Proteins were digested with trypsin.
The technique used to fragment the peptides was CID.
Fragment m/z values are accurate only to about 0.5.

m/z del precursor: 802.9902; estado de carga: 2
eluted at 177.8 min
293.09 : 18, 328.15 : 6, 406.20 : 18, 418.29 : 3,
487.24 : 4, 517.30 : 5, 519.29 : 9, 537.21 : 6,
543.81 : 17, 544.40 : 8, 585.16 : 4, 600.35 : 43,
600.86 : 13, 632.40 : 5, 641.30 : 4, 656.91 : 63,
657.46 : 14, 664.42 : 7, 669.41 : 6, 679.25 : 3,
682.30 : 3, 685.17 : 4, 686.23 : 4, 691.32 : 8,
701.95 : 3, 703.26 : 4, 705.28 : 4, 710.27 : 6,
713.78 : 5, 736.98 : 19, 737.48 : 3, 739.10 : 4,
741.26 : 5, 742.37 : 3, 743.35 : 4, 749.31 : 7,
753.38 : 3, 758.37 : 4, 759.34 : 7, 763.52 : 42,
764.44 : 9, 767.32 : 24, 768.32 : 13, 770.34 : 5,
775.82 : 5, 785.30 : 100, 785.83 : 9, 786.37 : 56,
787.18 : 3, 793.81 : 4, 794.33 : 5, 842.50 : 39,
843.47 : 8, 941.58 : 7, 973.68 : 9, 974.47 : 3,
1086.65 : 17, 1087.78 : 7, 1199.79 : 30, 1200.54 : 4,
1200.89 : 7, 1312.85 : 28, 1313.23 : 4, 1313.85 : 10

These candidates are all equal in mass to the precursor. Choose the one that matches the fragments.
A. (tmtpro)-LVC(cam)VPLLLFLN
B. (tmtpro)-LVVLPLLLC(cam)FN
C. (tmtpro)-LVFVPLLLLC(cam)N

Answer: C

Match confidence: high, 99%
Explained peaks:
| m/z | ion |
|---|---|
| 763.52 | b4+ |
| 842.50 | y7+ |
| 1199.79 | b8+ |
| 1312.85 | b9+ |
| 406.20 | y3+ |
| 293.09 | y2+ |
| 1086.65 | b7+ |
| 764.44 | b4+ 13C |
| 973.68 | b6+ |
| 519.29 | y4+ |
| 843.47 | y7+ 13C |
| 664.42 | b3+ |
| 1087.78 | b7+ 13C |
| 941.58 | y8+ |
| 632.40 | y5+ |
| 517.30 | b2+ |
| 418.29 | b1+ |